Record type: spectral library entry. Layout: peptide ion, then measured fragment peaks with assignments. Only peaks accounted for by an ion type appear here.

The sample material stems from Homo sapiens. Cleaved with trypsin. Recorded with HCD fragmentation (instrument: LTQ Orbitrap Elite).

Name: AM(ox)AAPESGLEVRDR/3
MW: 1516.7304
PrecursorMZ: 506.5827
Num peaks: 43
112.09 1 imm. R-NH3
115.09 1 AA-CO internal
143.08 1 AA internal
155.08 13 b2-CH4SO+
175.12 14 y1+
191.08 3 a2+
199.11 5 PE-CO internal
219.08 34 b2+
226.12 7 b3-CH4SO+
227.10 6 PE internal
262.12 3 a3+
272.11 1 b3-H2O+
273.16 3 y4++
290.12 30 b3+
290.14 2 y2+
297.16 3 b4-CH4SO+
314.13 2 PES internal
333.16 2 a4+
361.15 2 b4+
422.73 2 y7++
466.25 11 y8++
485.25 13 precursor-CH4SO+++
528.29 1 y4-NH3+
530.77 5 y9++
545.31 2 y4+
570.29 3 y10-H2O++
570.79 10 y10-NH3++
579.30 100 y10++
605.82 1 y11-H2O++
606.30 2 y11-NH3++
614.82 33 y11++
641.33 1 y12-H2O++
650.34 61 y12++
657.33 3 y5-NH3+
691.86 2 y13-CH4SO++
723.85 1 y13++
827.44 1 y7-NH3+
844.46 2 y7+
914.47 5 y8-NH3+
931.49 3 y8+
1043.51 3 y9-NH3+
1060.54 2 y9+
1140.57 1 y10-NH3+
Chance of being right: 0.99